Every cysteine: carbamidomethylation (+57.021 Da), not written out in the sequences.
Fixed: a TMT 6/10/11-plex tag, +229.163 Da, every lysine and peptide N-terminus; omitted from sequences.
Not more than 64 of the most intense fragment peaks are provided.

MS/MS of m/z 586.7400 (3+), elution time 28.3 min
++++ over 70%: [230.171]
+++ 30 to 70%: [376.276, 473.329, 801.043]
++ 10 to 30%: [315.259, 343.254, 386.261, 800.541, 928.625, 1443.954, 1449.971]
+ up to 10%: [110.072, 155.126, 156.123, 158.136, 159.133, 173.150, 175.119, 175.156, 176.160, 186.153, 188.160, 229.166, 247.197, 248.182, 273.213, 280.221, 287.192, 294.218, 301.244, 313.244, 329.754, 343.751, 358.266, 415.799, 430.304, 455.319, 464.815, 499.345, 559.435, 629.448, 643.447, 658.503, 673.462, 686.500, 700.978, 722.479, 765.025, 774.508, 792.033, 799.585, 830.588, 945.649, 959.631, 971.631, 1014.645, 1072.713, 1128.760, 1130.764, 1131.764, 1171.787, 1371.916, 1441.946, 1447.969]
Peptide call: KVIEKPK
Conf.: confident
PTMs: only the fixed ones
Elemental formula: C71[13C]16H152N14[15N]4O18
Error: +1.8 ppm
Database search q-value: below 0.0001
Taxon: Mus musculus
Assigned peaks:
- y1+, 376.276
- y2+, 473.329
- y3+, 830.588
- y3++, 415.799
- y4+, 959.631
- y5+, 1072.713
- y6+, 1171.787
- b1++, 294.218
- b2+, 686.500
- b2++, 343.751
- b3+, 799.585
- b4+, 928.625
- b4++, 464.815
- b5++, 643.447
- y1-H2O+, 358.266
- y2-H2O+, 455.319
- a1+, 559.435
- a2+, 658.503
- whole tag, 230.171

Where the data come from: Sample: Mus musculus. The sample: material: skeletal muscle. Enzyme: trypsin. Instrument of acquisition: Q Exactive HF.